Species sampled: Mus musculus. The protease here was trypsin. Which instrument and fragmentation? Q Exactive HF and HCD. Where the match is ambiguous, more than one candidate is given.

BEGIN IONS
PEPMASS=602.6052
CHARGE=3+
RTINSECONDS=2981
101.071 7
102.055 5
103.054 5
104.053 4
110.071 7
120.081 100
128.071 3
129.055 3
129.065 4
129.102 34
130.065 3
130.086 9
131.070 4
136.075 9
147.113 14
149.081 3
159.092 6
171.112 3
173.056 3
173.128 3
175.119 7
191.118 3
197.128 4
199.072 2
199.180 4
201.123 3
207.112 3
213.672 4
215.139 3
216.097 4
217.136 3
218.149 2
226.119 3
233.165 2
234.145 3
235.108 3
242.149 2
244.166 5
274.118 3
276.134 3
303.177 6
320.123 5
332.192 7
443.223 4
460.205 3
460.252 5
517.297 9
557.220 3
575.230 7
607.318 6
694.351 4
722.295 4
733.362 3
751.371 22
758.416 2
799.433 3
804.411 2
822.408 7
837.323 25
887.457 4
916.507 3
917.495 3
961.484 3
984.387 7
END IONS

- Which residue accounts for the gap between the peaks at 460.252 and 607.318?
  The observed gap, 147.066, agrees with the residue mass of phenylalanine (F), 147.068.

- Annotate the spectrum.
  y1 +K 147.11, y3 +GQ 332.19, y4 +Q 460.25, y5 +F 607.32, y6 +S 694.35, y7 +G 751.37, y8 +A 822.41, b4 460.21, b5 +D 575.23, b6 +F 722.30, b7 +D 837.32, b8 +F 984.39, y1-H2O 129.10, y1-NH3 130.09, y4-NH3 443.22, y7-H2O 733.36, b5-H2O 557.22, int AG 129.07, int SF-CO 207.11, int AGS 216.10, int SF 235.11, int FQ 276.13, Imm-Q 101.07, Imm-E 102.06, Imm-F 120.08

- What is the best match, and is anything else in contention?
  1. KSEDDFDFAGSFQGQK 99%

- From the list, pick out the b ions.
  b4, b5, b6, b7 and b8.

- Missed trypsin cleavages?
  Number missed: 1, directly after K1.